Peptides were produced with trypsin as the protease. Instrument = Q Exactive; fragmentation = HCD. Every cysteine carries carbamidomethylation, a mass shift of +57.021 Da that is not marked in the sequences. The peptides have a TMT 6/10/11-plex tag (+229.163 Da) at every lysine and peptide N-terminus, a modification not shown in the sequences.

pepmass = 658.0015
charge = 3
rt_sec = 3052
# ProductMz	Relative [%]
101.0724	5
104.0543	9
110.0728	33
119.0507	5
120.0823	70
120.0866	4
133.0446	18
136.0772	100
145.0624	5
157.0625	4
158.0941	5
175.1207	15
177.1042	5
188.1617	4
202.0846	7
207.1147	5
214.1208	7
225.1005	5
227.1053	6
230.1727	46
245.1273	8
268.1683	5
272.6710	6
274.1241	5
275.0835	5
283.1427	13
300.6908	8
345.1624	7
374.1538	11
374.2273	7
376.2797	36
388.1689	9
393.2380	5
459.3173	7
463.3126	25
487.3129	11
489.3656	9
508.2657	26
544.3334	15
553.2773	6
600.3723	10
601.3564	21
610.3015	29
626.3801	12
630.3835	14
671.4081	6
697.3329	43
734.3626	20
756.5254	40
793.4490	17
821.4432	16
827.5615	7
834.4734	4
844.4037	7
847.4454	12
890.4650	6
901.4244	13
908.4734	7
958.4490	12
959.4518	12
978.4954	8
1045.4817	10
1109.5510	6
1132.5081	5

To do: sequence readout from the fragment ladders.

The 3+ precursor at m/z 658.0015 corresponds to a neutral mass of 1970.983 Da.

Reading the y ions from the C-terminus, with water plus a proton (19.018) as the start:
y1 376.2797: +357.2619 = K(+229.16)
y2 463.3126: +87.0329 = S
y3 600.3723: +137.0597 = H
y4 671.4081: +71.0358 = A
y5 834.4734: +163.0653 = Y
What remains between the final y ion and the whole peptide (MH+)? 1137.52 = a gap that this step does not resolve

The b series goes from the N-terminus, and its starting value is a proton (1.007):
b1 393.2380: +392.2307 = Y with the terminal +229.16
b2 508.2657: +115.0277 = D
b4 734.3626: +226.0969 = a gap that may be E + P (this step gives no order)
b5 847.4454: +113.0828 = L/I
b6 978.4954: +131.0500 = M

Between the cleavages of b 978.4954 and y 834.4734, by the precursor mass: 160.03 = C(+57.02)

Result: YD[226.0969]LMCYAHSK, incomplete where a mass is shown. Each L may be isoleucine.

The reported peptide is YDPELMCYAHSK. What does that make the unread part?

226.0969: PE, 226.095 by calculation
The whole peptide comes to 1970.964 Da, against 1970.983 measured.

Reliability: confident, 99%
Fragment annotation:
immonium M: 104.0543
immonium H: 110.0728
immonium C(cam): 133.0446
immonium Y: 136.0772
cleaved tag: 230.1727
y3^2+: 300.6908
y1: 376.2797
b1: 393.2380
y2: 463.3126
b2: 508.2657
y3: 600.3723
y4: 671.4081
b4: 734.3626
y5: 834.4734
b5: 847.4454
b6: 978.4954